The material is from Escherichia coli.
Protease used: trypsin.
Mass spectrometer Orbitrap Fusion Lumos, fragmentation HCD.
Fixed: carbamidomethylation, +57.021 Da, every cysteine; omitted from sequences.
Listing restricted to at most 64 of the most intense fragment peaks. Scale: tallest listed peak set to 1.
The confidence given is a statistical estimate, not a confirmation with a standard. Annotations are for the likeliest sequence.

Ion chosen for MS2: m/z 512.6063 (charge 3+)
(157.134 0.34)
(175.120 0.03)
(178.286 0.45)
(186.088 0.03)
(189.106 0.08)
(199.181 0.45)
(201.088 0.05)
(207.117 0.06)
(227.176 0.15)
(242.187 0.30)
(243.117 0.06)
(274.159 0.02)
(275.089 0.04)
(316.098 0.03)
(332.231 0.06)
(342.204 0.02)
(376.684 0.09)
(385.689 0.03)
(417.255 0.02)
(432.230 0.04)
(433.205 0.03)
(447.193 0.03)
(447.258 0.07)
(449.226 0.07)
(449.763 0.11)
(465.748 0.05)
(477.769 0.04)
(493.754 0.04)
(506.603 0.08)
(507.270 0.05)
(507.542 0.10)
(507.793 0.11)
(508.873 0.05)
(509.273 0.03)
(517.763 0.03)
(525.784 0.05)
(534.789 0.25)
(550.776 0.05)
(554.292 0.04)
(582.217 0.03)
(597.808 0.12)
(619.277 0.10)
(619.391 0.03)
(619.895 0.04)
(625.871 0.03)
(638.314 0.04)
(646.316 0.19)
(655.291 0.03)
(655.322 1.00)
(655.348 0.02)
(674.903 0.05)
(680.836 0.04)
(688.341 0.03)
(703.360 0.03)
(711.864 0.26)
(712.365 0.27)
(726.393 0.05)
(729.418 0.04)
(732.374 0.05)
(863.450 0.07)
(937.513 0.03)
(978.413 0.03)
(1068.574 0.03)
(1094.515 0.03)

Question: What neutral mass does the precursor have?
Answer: From (m/z − 1.00728) × 3 we get 1534.797 Da.

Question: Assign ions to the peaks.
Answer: y(3) +GKK (332.231), y(4) +N[Deamidated] (447.258), y(6) +AH (655.348), y(7) +A (726.393), y(8) +H (863.450), y(8)²⁺ (432.230), y(10)²⁺ +MI (554.292), y(11)²⁺ +S (597.808), y(12)²⁺ +D (655.322), y(13)²⁺ +I (711.864), b(2) +II (227.176), b(3) +D (342.204), y(12)-H2O²⁺ (646.316), a(2) (199.181), prec-H2O³⁺ (506.603), IDSM internal (447.193), y(13)²⁺+i (712.365)

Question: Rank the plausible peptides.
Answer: IIDSMIHAAHN[Deamidated]GKK (very strong)

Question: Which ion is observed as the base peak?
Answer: The ion y(12)²⁺ gives the peak at m/z 655.322; it corresponds to the last 12 residues (DSMIHAAHNGKK), charge 2+.

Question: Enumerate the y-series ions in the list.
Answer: y3, y4, y6, y7, y8, y10, y11, y12 and y13.

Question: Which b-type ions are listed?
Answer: b2 and b3.

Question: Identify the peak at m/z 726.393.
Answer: The ion y(7) gives the peak at m/z 726.393; it corresponds to the last 7 residues (AAHNGKK), charge 1+.